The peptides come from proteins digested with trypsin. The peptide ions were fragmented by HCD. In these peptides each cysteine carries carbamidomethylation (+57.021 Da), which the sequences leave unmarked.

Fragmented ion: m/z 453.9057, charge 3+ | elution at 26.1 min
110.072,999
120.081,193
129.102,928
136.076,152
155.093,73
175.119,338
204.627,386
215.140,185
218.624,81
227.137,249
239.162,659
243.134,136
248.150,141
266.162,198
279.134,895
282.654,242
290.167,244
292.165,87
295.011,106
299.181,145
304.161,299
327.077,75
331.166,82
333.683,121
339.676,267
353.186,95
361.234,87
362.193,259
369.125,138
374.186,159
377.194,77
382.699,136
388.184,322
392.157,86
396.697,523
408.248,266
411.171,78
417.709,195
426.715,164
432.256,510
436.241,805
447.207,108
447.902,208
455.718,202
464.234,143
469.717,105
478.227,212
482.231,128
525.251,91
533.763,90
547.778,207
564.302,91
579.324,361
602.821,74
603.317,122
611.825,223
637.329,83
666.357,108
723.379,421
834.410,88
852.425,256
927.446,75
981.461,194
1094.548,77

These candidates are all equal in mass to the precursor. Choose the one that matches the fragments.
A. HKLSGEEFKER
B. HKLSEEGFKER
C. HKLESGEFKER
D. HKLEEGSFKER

Answer: D

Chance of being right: 0.99
Assignments: 110.07 -> immonium H; 432.26 -> y3; 723.38 -> y6; 579.32 -> y4; 175.12 -> y1; 304.16 -> y2; 362.19 -> y6 2+; 852.43 -> y7; 290.17 -> y4 2+; 611.83 -> y10 2+; 447.90 -> precursor-H2O 3+; 547.78 -> y9 2+; 266.16 -> b2; 417.71 -> y7-H2O 2+; 981.46 -> y8; 120.08 -> immonium F; 215.14 -> LE-CO internal; 426.72 -> y7 2+; 248.15 -> b2-H2O; 243.13 -> LE internal; 482.23 -> y8-H2O 2+; 603.32 -> y10-NH3 2+; 333.68 -> y5 2+; 666.36 -> y5; 353.19 -> y6-H2O 2+; 834.41 -> y7-H2O; 361.23 -> b3-H2O; 637.33 -> b5; 1094.55 -> y9; 602.82 -> y10-H2O 2+